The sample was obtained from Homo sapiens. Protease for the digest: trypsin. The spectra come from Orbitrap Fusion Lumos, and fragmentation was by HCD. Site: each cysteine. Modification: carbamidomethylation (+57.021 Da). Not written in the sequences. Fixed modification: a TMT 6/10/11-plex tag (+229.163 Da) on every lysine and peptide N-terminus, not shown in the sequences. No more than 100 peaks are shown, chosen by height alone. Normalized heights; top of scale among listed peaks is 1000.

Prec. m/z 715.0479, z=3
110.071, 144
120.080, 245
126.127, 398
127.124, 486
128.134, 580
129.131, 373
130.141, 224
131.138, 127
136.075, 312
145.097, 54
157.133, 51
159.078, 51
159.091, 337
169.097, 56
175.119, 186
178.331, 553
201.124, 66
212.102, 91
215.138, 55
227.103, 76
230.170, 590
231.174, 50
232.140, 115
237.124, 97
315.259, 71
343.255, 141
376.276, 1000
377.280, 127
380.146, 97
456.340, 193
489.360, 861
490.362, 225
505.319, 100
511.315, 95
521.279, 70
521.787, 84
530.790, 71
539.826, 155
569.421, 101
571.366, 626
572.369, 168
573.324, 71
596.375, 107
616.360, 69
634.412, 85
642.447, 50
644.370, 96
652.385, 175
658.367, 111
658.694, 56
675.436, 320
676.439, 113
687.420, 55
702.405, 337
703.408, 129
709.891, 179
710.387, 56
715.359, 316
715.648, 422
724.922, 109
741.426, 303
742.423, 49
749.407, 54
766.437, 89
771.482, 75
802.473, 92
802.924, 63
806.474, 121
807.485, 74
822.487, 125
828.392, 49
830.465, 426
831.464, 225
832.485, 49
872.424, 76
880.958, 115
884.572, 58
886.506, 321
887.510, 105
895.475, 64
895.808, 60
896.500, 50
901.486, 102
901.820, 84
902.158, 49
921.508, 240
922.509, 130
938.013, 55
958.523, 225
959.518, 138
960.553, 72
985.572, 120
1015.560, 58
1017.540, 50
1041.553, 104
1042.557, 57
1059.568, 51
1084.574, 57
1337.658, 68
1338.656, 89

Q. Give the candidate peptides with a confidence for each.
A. ILDMQQTYDMWLK [0.99]

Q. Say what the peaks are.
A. tag reporter = 126.13 | tag reporter = 127.12 | tag reporter = 128.13 | tag reporter = 129.13 | tag reporter = 130.14 | tag reporter = 131.14 | imm Y = 136.08 | imm W = 159.09 | intact tag = 230.17 | intact tag 13C = 231.17 | a1 = 315.26 | b1 = 343.26 | y1 = 376.28 | y1 13C = 377.28 | internal-TYD = 380.15 | b2 = 456.34 | y2 = 489.36 | y2 13C = 490.36 | b3 = 571.37 | b3 13C = 572.37 | y3 = 675.44 | y3 13C = 676.44 | b4 = 702.41 | b4 13C = 703.41 | a5 = 802.47 | y4 = 806.47 | b5 = 830.47 | b5 13C = 831.46 | y5 = 921.51 | y5 13C = 922.51 | b6 = 958.52 | b6 13C = 959.52 | b7-H2O = 1041.55 | b7-H2O 13C = 1042.56 | b7 = 1059.57 | y6 = 1084.57 | b9 = 1337.66 | b9 13C = 1338.66

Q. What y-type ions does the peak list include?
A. y1, y2, y3, y4, y5 and y6.

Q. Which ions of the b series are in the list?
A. b1, b2, b3, b4, b5, b6, b7 and b9.

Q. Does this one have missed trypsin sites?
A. None present.

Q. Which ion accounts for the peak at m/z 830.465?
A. m/z 830.465 is assigned as b5, that is, the first 5 residues (ILDMQ), charge 1+.